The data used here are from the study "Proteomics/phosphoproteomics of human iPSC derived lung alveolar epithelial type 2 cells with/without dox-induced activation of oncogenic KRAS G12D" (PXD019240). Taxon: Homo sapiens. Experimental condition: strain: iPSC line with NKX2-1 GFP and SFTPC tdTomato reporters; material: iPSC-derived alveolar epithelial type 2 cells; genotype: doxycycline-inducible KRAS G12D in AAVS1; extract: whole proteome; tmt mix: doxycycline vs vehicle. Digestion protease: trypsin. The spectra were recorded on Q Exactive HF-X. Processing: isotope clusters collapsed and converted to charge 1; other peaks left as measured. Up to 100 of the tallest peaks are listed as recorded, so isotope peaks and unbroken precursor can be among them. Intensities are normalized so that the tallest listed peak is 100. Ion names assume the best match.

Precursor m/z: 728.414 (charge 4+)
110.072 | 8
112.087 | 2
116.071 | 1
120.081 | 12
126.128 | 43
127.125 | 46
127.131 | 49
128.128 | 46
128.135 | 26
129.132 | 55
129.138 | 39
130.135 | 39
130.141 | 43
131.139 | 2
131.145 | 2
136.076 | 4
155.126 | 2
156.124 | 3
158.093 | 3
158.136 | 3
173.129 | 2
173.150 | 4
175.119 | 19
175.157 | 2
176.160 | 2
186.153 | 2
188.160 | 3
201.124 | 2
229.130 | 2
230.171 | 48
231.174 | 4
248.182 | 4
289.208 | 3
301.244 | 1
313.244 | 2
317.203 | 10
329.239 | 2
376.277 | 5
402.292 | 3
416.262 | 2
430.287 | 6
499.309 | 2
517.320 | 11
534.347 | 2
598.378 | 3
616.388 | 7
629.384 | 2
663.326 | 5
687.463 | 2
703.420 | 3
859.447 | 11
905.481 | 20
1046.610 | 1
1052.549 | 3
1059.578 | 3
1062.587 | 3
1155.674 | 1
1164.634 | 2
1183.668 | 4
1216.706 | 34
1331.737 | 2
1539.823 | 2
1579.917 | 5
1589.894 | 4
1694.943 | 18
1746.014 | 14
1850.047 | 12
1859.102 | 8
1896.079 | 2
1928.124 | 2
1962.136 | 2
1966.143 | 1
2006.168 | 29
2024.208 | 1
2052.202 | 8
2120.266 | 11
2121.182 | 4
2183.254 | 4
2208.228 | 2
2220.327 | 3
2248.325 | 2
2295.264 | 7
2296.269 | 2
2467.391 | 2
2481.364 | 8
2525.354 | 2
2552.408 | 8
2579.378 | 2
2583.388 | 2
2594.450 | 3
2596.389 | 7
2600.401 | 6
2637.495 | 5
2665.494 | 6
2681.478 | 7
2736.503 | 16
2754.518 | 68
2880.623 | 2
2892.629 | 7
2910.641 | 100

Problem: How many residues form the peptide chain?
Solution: 21 amino acid residues.

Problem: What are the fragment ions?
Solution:
mz,ion
175.12,y(1)+ +R
416.26,y(4)+ +GLA
663.33,y(6)+ +SC(+57.02)
859.45,y(8)+ +PV
1216.71,y(9)+ +K(+229.16)
1331.74,y(10)+ +D
1746.01,y(12)+ +GK(+229.16)
1859.10,y(13)+ +L
2006.17,y(14)+ +F
2121.18,y(15)+ +D
2208.23,y(16)+ +S
2295.26,y(17)+ +S
2481.36,y(19)+ +SV
2594.45,y(20)+ +L
317.20,b(1)+ +(+229.16)-S
430.29,b(2)+ +L
517.32,b(3)+ +S
616.39,b(4)+ +V
703.42,b(5)+ +S
905.48,b(7)+ +SD
1052.55,b(8)+ +F
1579.92,b(11)+ +LGK(+229.16)
1694.94,b(12)+ +D
2052.20,b(13)+ +K(+229.16)
2248.33,b(15)+ +PV
2552.41,b(18)+ +SC(+57.02)G
2665.49,b(19)+ +L
158.09,y(1)-NH3+
229.13,y(2)-NH3+
499.31,b(3)-H2O+
598.38,b(4)-H2O+
289.21,a(1)+
402.29,a(2)+
2024.21,a(13)+
2220.33,a(15)+
2637.50,a(19)+
2910.64,precursor+
173.13,int. LS-CO
201.12,int. LS
112.09,R-NH3 immonium
120.08,F immonium
230.17,intact tag
126.13,reporter ion
127.13,reporter ion
127.13,reporter ion
128.13,reporter ion
128.14,reporter ion
129.13,reporter ion
129.14,reporter ion
130.14,reporter ion
130.14,reporter ion
131.14,reporter ion
131.15,reporter ion
231.17,intact tag M+1
2296.27,y(17)+ M+1

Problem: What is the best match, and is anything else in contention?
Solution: (+229.16)-SLSVSSDFLGK(+229.16)DK(+229.16)PVSC(+57.02)GLAR [0.99]

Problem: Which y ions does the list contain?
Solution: y1, y4, y6, y8, y9, y10, y12, y13, y14, y15, y16, y17, y19 and y20.

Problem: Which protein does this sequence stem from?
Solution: Girdin (CCDC88A, Q3V6T2), residues 1713 to 1733.